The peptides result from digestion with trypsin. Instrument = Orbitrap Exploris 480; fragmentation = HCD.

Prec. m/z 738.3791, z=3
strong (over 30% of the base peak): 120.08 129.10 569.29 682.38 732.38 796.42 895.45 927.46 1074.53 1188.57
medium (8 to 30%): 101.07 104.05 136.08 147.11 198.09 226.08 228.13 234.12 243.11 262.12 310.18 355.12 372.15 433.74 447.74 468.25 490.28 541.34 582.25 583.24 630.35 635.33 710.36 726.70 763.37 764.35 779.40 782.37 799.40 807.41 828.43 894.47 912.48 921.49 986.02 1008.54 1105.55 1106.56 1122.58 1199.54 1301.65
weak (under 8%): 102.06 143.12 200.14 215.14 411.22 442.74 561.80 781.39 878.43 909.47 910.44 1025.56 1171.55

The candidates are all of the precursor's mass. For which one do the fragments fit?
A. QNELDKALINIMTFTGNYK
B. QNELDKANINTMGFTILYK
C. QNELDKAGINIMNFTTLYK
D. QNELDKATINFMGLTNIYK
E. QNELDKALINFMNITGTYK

(E)
b and y ions matched in the spectrum: 13 for A, 7 for B, 7 for C, 7 for D and 18 for E.

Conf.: 0.99
Fragment assignments: 101.07 [a1], 102.06 [imm. E], 104.05 [imm. M], 120.08 [imm. F], 129.10 [y1-H2O], 136.08 [imm. Y], 147.11 [y1], 200.14 [internal KA], 215.14 [internal IT], 226.08 [b2-NH3], 228.13 [internal IN], 234.12 [internal NF-CO], 243.11 [b2], 262.12 [internal NF], 310.18 [y2], 355.12 [b3-NH3], 372.15 [b3], 411.22 [y3], 447.74 [b8-H2O++], 468.25 [y4], 561.80 [b10-NH3++], 569.29 [y5], 582.25 [b5-H2O], 583.24 [b5-NH3], 635.33 [b11-NH3++], 682.38 [y6], 732.38 [parent-H2O+++], 779.40 [y7-NH3], 781.39 [b7-H2O], 782.37 [b7-NH3], 796.42 [y7], 799.40 [b7], 894.47 [b8-H2O], 895.45 [b8-NH3], 910.44 [y8-NH3], 912.48 [b8], 921.49 [y16++], 927.46 [y8], 986.02 [y17++], 1008.54 [b9-NH3], 1025.56 [b9], 1074.53 [y9], 1122.58 [b10-NH3], 1171.55 [y10-NH3], 1188.57 [y10], 1301.65 [y11]